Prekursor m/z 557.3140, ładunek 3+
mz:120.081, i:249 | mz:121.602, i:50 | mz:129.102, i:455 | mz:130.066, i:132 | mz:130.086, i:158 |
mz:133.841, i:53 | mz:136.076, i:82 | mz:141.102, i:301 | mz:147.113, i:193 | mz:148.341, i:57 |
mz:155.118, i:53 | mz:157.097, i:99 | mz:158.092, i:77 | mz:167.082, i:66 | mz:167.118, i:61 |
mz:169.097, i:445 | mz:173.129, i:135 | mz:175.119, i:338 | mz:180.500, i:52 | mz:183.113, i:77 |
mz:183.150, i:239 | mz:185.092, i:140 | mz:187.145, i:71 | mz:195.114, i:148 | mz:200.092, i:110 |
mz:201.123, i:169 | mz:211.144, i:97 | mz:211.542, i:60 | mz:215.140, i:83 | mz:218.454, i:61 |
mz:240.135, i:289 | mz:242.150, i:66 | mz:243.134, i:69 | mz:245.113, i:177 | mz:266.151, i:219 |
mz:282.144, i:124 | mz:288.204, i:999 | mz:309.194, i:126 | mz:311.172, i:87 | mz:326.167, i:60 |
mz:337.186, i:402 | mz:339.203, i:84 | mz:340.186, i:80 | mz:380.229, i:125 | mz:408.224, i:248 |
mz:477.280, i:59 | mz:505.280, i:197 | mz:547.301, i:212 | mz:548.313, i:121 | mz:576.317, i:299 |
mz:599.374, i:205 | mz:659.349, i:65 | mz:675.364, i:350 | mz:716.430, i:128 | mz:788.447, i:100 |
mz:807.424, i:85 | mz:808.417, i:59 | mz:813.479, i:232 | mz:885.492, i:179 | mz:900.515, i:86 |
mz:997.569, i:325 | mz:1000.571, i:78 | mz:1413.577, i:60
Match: PAPAPAAPPSPSLIDLR (near certain)
Modifications: none
Formula: C76H124N20O22
Monoisotopic mass: 1668.9199 Da
Precursor error: +0.2 ppm
Matched intensity: 48%
Bonds covered: 11 of 16
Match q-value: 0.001
Protein match: tRNA-binding domain-containing protein (KXV57_007926, A0A9P8ST30)
Residues: 236-252
Taxon: Aspergillus fumigatus
Observed mass: 1668.920 Da
Fragment matches:
m/z 288.204: y2
m/z 169.097: b2
m/z 337.186: b4
m/z 175.119: y1
m/z 997.569: y9
m/z 141.102: a2
m/z 576.317: b7
m/z 240.135: internal-APA
m/z 408.224: internal-PAPAA
m/z 813.479: y7
m/z 266.151: b3
m/z 505.280: b6
m/z 716.430: y6
m/z 309.194: a4
m/z 282.144: internal-PPS
m/z 311.172: internal-APAA
m/z 900.515: y8
m/z 158.092: y1-NH3
m/z 477.280: a6

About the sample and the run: The biological material was derived from Aspergillus fumigatus CEA10. Sample conditions: strain: CEA10; extract: SDS buffer extract. The digest was prepared with trypsin. MS instrument: Q Exactive HF.